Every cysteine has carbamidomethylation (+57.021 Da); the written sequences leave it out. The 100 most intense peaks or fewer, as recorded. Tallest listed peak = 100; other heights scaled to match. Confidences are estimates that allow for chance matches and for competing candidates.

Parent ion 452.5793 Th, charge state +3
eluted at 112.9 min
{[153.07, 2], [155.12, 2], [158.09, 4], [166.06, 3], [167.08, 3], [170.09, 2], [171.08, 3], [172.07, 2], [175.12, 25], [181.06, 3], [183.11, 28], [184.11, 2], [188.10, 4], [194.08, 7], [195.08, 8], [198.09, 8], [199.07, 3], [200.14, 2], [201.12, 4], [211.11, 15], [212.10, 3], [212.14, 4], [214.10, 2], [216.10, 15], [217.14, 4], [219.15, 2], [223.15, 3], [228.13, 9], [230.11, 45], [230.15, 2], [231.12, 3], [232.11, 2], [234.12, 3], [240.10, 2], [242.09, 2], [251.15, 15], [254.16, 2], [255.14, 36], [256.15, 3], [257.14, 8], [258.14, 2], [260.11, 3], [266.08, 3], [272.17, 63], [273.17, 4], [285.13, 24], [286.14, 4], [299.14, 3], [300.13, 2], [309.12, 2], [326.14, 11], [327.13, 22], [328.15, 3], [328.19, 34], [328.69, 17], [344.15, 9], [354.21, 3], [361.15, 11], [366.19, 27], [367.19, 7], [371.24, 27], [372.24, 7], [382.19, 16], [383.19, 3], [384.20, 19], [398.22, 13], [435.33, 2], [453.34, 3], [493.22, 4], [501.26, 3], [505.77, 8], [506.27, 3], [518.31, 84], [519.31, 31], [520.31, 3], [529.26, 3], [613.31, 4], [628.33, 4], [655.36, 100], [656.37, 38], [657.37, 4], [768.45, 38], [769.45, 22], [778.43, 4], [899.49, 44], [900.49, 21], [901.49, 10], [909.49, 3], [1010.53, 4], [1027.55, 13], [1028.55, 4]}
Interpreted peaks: y1-17 (158.09), y1 (175.12), int(NT-28) (188.10), int(NT-18) (198.09), a2 (200.14), b2-17 (211.11), int(TQ-18) (212.10), int(NT) (216.10), int(IH-28) (223.15), b2 (228.13), int(TQ) (230.11), int(TQ) 13C (231.12), int(IH) (251.15), y2-18 (254.16), y2-17 (255.14), y2-17 13C (256.15), int(HF-28) (257.14), int(HF-28) 13C (258.14), int(QM) (260.11), y2 (272.17), y2 13C (273.17), int(HF) (285.13), int(HF) 13C (286.14), int(NTQ-18) (326.14), y5^2+ (328.19), y5^2+ 13C (328.69), int(NTQ) (344.15), y3-17 (354.21), int(TQM) (361.15), y3 (371.24), y3 13C (372.24), int(MIH) (382.19), int(MIH) 13C (383.19), int(HFV) (384.20), int(IHF) (398.22), y8-17^2+ (505.77), y8-17^2+ 13C (506.27), y4 (518.31), y4 13C (519.31), int(MIHF) (529.26), y10-17^2+ (613.31), y5 (655.36), y5 13C (656.37), y5 13C2 (657.37), y6 (768.45), y6 13C (769.45), y7 (899.49), y7 13C (900.49), y7 13C2 (901.49), y8-17 (1010.53), y8 (1027.55), y8 13C (1028.55)
Shortlist: {"LNTQMIHFVPR": 0.75, "LNTQMLHFVPR": 0.25}
These differ only by I and L, which have the same mass.

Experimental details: Sample details: organism: Trichodesmium; material: colonies of mixed morphology; setting: open ocean surface, subtropical Atlantic; extract: SDS protein extract, tryptic digest. The sample was digested using trypsin. The peptides were measured on Q Exactive HF.